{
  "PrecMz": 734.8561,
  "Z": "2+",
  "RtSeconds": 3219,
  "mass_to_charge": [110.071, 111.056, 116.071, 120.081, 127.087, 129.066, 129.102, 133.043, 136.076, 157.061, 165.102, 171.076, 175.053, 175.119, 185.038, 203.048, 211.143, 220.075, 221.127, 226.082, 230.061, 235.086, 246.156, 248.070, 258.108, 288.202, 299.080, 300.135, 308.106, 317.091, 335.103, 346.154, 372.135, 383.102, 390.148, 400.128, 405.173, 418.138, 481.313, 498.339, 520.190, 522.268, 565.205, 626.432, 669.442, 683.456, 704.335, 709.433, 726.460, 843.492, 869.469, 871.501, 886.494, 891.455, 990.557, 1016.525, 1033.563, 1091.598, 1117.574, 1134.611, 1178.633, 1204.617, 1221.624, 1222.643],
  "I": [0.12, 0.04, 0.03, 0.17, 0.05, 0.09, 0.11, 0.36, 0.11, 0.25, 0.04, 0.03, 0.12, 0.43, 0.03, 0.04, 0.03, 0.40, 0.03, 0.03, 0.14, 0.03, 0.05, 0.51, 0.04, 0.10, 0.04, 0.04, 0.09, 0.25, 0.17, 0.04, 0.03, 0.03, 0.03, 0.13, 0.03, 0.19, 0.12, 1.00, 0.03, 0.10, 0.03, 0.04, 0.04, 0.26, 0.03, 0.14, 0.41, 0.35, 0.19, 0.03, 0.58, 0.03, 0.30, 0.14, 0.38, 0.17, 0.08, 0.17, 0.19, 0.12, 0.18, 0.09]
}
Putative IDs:
1. C(+57.02)SSTFC(+57.02)GK(+43.01)PLLR, probability 90%
Modifications: carbamidomethylation on C1, carbamidomethylation on C6 and carbamylation on K8
Elemental formula: C61H101N19O19S2
Monoisotopic mass: 1467.6963 Da
Precursor mass error: +0.9 ppm
Matched intensity: 65%
Measured neutral mass: 1467.698 Da
Stretches of unproven order: C1-S2, P9-L10
Peak assignments: 175.12 y1 | 288.20 y2 | 498.34 y4 | 669.44 y5 | 726.46 y6 | 886.49 y7 | 1033.56 y8 | 1134.61 y9 | 248.07 b2 | 335.10 b3 | 481.31 y4-NH3 | 709.43 y6-NH3 | 869.47 y7-NH3 | 1016.53 y8-NH3 | 1117.57 y9-NH3 | 1204.62 y10-NH3 | 230.06 b2-H2O | 317.09 b3-H2O | 418.14 b4-H2O | 565.21 b5-H2O | 133.04 a1 | 220.08 a2 | 211.14 int(PL) | 308.11 int(FC(+57.02)) | 120.08 immonium F

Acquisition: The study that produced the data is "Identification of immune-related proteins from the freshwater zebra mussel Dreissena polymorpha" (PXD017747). Taxonomy: Dreissena polymorpha. Digestion was done with trypsin. Acquired on Q Exactive HF.